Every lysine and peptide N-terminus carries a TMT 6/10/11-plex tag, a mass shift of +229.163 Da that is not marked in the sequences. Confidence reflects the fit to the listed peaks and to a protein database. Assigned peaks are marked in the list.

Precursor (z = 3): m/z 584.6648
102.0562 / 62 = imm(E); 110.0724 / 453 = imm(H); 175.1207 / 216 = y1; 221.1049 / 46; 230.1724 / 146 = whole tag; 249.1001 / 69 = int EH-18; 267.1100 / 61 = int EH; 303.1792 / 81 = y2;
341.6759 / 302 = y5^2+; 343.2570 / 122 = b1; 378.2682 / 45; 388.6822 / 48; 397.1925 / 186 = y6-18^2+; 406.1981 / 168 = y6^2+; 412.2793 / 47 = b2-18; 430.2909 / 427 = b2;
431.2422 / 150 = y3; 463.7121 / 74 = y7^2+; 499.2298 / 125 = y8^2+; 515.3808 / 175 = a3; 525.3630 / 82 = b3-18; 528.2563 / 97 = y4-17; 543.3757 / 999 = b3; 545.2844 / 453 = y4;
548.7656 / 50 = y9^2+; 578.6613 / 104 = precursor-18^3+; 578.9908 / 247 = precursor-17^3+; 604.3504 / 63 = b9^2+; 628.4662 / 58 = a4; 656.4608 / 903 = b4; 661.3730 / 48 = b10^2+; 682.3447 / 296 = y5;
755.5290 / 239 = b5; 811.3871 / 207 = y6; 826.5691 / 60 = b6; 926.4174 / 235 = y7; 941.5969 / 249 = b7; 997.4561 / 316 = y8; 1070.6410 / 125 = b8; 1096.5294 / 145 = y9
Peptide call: LSIIVADEHNQQR [high, 99%]
Matched intensity: 98% | Bonds covered: 12 of 12 | Stretches of unproven order: none

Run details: A single TMT-labelled proteomics run of an Erwinia sample, apparently testing acquisition settings (Top10 HCD, isolation width 2, stepped collision energy 45, 60 min gradient). Protease: trypsin. The fragmentation method was HCD.